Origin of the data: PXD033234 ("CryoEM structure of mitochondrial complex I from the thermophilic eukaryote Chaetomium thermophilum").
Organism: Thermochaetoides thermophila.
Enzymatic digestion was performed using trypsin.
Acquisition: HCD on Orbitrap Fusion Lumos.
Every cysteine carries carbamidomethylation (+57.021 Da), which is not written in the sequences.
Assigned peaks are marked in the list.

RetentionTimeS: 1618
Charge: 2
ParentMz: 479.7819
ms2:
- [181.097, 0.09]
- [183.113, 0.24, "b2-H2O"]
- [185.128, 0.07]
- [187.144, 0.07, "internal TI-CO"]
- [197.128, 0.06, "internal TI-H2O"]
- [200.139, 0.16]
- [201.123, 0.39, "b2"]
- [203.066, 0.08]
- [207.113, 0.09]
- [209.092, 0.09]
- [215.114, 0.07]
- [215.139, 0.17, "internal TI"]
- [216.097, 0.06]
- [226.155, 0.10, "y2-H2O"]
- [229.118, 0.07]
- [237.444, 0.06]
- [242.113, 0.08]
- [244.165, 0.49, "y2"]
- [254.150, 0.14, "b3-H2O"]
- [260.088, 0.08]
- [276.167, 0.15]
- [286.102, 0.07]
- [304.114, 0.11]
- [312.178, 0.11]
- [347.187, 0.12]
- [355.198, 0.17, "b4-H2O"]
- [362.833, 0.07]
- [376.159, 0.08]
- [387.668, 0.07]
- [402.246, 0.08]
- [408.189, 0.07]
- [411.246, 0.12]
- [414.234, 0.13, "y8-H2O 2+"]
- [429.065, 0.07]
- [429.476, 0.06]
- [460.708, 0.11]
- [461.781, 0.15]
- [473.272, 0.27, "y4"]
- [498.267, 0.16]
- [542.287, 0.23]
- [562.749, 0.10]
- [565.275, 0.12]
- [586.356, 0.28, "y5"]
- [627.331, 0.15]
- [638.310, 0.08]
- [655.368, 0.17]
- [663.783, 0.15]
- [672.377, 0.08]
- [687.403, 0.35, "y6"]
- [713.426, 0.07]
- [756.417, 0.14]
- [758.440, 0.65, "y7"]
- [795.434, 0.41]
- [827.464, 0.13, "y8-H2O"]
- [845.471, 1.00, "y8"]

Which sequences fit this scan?
ISATITQPK (0.99)